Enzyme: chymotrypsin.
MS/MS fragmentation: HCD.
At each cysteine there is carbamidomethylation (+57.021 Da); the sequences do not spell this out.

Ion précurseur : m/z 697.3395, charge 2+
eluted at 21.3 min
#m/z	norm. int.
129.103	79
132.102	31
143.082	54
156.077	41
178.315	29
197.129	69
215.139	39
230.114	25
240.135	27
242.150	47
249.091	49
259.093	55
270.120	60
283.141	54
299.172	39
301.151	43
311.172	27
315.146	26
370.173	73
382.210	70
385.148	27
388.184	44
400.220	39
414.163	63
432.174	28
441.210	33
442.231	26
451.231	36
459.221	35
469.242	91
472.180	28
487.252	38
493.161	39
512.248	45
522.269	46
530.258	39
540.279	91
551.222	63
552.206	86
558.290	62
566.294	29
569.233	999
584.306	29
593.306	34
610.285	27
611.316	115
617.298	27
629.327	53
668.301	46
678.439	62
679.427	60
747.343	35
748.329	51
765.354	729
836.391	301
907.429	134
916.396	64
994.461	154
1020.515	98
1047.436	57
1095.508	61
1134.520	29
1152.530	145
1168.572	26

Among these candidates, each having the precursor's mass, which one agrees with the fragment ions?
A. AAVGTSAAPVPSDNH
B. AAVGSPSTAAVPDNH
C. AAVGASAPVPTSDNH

A. Count the b and y ions that match: 19 for A, 8 for B and 9 for C.

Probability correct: 99%
Annotated peaks:
mz,ion
156.08,y1 +H
270.12,y2 +N
385.15,y3 +D
472.18,y4 +S
569.23,y5 +P
668.30,y6 +V
765.35,y7 +P
836.39,y8 +A
907.43,y9 +A
994.46,y10 +S
1095.51,y11 +T
1152.53,y12 +G
143.08,b2 +AA
242.15,b3 +V
299.17,b4 +G
400.22,b5 +T
487.25,b6 +S
558.29,b7 +A
629.33,b8 +A
551.22,y5-H2O
552.21,y5-NH3
747.34,y7-H2O
748.33,y7-NH3
1134.52,y12-H2O
617.30,y13-H2O(2+)
382.21,b5-H2O
469.24,b6-H2O
540.28,b7-H2O
611.32,b8-H2O
197.13,int(PV)
230.11,int(SAA)
240.14,int(AAP)
414.16,int(PSDN)
610.29,int(PVPSDN)